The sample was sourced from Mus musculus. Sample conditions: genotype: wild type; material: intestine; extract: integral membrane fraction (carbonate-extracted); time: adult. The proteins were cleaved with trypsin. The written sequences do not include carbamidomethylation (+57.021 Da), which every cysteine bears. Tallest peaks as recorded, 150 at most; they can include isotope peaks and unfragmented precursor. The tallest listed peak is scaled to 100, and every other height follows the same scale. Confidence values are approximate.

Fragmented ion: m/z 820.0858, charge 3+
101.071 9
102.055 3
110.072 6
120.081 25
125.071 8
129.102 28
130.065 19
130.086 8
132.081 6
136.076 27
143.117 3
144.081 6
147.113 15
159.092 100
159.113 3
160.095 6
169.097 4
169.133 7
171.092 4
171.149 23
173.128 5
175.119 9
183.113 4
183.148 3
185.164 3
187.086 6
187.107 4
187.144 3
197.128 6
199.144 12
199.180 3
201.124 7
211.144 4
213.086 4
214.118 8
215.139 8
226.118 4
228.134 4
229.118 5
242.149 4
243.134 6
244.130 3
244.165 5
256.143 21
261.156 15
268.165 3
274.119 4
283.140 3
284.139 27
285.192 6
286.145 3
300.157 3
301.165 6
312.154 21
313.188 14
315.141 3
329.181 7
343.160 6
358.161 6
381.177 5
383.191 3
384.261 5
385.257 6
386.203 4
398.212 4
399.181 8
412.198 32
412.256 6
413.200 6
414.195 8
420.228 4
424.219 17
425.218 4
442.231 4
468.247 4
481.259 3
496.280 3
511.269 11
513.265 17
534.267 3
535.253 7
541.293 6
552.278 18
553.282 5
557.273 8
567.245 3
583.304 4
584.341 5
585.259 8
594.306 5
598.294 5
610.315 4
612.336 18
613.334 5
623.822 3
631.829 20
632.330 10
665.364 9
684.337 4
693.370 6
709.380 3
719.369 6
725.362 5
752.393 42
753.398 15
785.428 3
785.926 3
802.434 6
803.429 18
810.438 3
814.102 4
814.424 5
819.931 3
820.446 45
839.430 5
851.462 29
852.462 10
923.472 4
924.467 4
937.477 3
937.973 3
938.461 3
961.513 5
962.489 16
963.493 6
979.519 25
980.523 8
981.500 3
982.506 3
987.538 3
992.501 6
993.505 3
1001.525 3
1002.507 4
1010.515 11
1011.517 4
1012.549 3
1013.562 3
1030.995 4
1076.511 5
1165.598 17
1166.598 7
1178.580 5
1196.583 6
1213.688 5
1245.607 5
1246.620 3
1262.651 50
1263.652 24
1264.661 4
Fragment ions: Imm-Q (101.071) | Imm-E (102.055) | y1-H2O (129.102) | y1-NH3 (130.086) | Imm-Y (136.076) | y1 (147.113) | Imm-W (159.092) | VS-CO internal (159.113) | Imm-W iso1 (160.095) | AP internal (169.097) | PV-CO internal (169.133) | a2 (171.149) | SI-CO internal (173.128) | SI-H2O internal (183.113) | VS internal (187.107) | PV internal (197.128) | b2 (199.144) | SI internal (201.124) | VGG internal (214.118) | QV internal (228.134) | VE internal (229.118) | IQ internal (242.149) | y2-NH3 (244.130) | WP-CO internal (256.143) | y2 (261.156) | APV internal (268.165) | SW internal (274.119) | WP internal (284.139) | a4 (285.192) | VEA internal (300.157) | PVD internal (312.154) | b4 (313.188) | SIQ internal (329.181) | GGVE internal (343.160) | APVD internal (383.191) | a5 (384.261) | PWQ internal (412.198) | b5 (412.256) | PWQ internal iso1 (413.200) | y3 (424.219) | y8-H2O(2+) (481.259) | PWQV internal (511.269) | y4-H2O (534.267) | y4-NH3 (535.253) | b6 (541.293) | y4 (552.278) | y4 iso1 (553.282) | y9(2+) (583.304) | a7 (584.341) | PWQVS internal (598.294) | b7 (612.336) | b7 iso1 (613.334) | y10(2+) (631.829) | y10(2+) iso1 (632.330) | y5 (665.364) | y6 (752.393) | y6 iso1 (753.398) | y7 (851.462) | y7 iso1 (852.462) | y8-H2O (961.513) | y8-NH3 (962.489) | y8-NH3 iso1 (963.493) | y8 (979.519) | y8 iso1 (980.523) | b11-H2O (992.501) | b11-H2O iso1 (993.505) | b11 (1010.515) | b11 iso1 (1011.517) | y9 (1165.598) | y9 iso1 (1166.598) | b12-H2O (1178.580) | y10 (1262.651) | y10 iso1 (1263.652) | y10 iso2 (1264.661)
Likeliest peptide: VVGGVEAPVDSWPWQVSIQYNK [0.99]
Modifications: none | Chemical formula: C114H168N28O33 | Mass error: +1.1 ppm | Explained intensity: 67% | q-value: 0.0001 | Protein's organism: Mus musculus | Measured neutral mass: 2457.236 Da